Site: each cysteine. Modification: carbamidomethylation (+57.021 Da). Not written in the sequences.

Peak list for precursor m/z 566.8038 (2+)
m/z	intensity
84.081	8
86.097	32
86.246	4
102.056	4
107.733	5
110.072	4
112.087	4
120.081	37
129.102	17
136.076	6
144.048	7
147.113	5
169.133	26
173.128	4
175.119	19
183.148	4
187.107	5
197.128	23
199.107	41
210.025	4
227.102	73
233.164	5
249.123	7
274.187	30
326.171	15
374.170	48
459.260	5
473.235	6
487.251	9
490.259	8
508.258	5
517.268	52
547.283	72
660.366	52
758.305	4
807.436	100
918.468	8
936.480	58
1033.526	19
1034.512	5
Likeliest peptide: VPEFIGSEVR
Confidence in the match: very high, 99%
Chemical formula: C51H81N13O16
Calculated monoisotopic mass: 1131.5924 Da
Cleavages seen: 8 of 9
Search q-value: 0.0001
Protein match: mitochondrial processing peptidase (ASPBRDRAFT_52481, A0A1L9URW4)
Protein positions: 580-589
Measured neutral mass: 1131.593 Da
Peak assignments:
84.081	8	?
86.097	32	immonium L/I
86.246	4	?
102.056	4	immonium E
107.733	5	?
110.072	4	?
112.087	4	immonium R-NH3
120.081	37	immonium F
129.102	17	?
136.076	6	?
144.048	7	?
147.113	5	?
169.133	26	a2
173.128	4	?
175.119	19	y1
183.148	4	?
187.107	5	?
197.128	23	b2
199.107	41	int PE-CO
210.025	4	?
227.102	73	int PE
233.164	5	?
249.123	7	?
274.187	30	y2
326.171	15	b3
374.170	48	int PEF
459.260	5	?
473.235	6	b4
487.251	9	int PEFI
490.259	8	y4
508.258	5	y9-H2O++
517.268	52	y9++
547.283	72	y5
660.366	52	y6
758.305	4	?
807.436	100	y7
918.468	8	y8-H2O
936.480	58	y8
1033.526	19	y9
1034.512	5	?

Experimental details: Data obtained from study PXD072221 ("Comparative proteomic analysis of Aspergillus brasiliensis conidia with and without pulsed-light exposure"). Derived from Aspergillus brasiliensis CBS 101740. The sample: strain: CBS 101740; material: conidia; treatment: pulsed light; dose: 1.24 J/cm2. Proteins were subjected to digestion with trypsin. Acquisition instrument: Q Exactive HF.